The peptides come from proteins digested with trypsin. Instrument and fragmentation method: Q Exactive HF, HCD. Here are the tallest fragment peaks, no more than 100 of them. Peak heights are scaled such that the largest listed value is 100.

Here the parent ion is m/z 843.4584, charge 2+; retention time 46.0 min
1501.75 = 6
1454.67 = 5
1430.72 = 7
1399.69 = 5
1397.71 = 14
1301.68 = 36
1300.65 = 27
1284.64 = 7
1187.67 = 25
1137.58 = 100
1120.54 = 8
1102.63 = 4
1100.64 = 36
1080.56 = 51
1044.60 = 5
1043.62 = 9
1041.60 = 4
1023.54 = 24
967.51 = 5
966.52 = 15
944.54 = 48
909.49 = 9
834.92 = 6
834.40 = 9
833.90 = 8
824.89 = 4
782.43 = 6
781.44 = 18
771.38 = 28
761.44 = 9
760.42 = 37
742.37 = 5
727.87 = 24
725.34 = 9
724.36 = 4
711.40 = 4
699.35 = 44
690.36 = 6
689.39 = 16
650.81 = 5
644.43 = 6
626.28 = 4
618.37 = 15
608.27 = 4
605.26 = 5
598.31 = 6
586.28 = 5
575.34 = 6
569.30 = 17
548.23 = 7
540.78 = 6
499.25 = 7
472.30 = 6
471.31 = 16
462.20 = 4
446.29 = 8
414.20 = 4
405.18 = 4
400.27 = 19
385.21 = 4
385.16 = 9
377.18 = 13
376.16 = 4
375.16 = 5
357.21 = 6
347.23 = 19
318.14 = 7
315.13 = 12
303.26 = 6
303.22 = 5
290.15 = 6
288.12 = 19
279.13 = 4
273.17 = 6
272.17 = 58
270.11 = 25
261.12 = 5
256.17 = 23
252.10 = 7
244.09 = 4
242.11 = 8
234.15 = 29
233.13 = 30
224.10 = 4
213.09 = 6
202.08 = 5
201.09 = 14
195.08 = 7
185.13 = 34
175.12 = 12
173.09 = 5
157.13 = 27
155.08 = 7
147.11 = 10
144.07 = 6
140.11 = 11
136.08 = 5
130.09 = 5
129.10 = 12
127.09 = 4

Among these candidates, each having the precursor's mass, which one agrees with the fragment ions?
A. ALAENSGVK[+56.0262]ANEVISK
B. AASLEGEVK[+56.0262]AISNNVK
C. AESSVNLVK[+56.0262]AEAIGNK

A: ALAENSGVK[+56.0262]ANEVISK.

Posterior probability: 90%
Explained peaks: 129.10 -> y1-H2O, 130.09 -> y1-NH3, 147.11 -> y1, 157.13 -> a2, 185.13 -> b2, 234.15 -> y2, 256.17 -> b3, 315.13 -> internal AEN, 347.23 -> y3, 385.21 -> b4, 414.20 -> internal ANEV, 446.29 -> y4, 499.25 -> b5, 575.34 -> y5, 586.28 -> b6, 626.28 -> b7-NH3, 689.39 -> y6, 724.36 -> b8-H2O, 725.34 -> b8-NH3, 742.37 -> b8, 760.42 -> y7, 944.54 -> y8, 1043.62 -> y9, 1100.64 -> y10, 1187.67 -> y11, 1301.68 -> y12, 1430.72 -> y13